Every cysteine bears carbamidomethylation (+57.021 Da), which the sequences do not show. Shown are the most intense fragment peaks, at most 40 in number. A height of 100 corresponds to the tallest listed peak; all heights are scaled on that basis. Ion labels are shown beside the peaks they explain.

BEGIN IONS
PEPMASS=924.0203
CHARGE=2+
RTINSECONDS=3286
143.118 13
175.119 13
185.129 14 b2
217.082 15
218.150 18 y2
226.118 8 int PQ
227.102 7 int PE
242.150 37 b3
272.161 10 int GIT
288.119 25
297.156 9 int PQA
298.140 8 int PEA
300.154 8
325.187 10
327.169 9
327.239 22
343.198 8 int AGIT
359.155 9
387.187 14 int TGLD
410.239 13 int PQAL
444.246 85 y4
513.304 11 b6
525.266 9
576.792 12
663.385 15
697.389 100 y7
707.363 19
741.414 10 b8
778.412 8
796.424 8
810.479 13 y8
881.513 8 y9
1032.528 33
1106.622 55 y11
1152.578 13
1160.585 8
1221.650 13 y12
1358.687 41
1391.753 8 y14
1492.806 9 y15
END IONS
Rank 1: LAGITGLDPQALPGVPEAK
Match confidence: 99%
Modified residues: none; Formula: C83H139N21O26; Theoretical neutral mass: 1846.0200 Da; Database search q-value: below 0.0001; Protein match: Phosphotransacetylase (FRAAL6080, Q0RCX0); Location: 85-103; Species: Frankia alni

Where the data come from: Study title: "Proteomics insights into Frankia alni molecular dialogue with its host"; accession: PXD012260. The specimen is from Frankia alni ACN14a. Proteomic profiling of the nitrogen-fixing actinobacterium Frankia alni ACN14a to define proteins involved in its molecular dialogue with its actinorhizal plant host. Experimental condition: strain: ACN14a. The peptides result from digestion with trypsin. Which instrument? Q Exactive.